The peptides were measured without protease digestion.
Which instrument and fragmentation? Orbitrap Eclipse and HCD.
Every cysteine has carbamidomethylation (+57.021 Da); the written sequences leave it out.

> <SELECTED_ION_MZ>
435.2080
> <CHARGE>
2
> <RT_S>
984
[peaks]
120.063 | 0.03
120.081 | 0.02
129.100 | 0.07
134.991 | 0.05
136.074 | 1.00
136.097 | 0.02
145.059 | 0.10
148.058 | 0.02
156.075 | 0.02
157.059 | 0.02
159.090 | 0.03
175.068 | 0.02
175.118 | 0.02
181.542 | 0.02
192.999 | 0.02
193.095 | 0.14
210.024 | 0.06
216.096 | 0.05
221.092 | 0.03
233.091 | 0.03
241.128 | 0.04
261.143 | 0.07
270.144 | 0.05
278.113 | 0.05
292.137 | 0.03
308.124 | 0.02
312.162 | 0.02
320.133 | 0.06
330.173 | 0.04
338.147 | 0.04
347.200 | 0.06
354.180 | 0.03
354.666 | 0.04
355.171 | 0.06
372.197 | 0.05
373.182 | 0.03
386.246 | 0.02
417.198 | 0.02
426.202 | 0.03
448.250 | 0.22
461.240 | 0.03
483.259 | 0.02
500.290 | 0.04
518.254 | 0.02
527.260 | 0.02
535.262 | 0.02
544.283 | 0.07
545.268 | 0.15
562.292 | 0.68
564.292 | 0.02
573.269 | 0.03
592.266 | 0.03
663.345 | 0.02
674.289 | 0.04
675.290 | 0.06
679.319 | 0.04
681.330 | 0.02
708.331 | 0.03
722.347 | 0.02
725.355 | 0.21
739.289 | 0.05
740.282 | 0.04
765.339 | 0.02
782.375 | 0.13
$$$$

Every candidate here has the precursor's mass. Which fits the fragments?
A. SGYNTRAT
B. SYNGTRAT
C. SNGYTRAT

A
The b and y ion matches total 9 for A, 5 for B and 5 for C.

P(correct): 99%
Ion assignments: 120.063 y1, 136.074 imm. Y, 145.059 b2, 193.095 internal-GY-CO, 216.096 internal-NT, 221.092 internal-GY, 278.113 internal-YN, 308.124 b3, 330.173 y3-NH3, 347.200 y3, 354.180 y6-H2O++, 354.666 y6-NH3++, 372.197 internal-NTR, 426.202 prec-H2O++, 448.250 y4, 535.262 internal-YNTR, 544.283 y5-H2O, 545.268 y5-NH3, 562.292 y5, 679.319 b6, 708.331 y6-NH3, 725.355 y6, 765.339 y7-NH3, 782.375 y7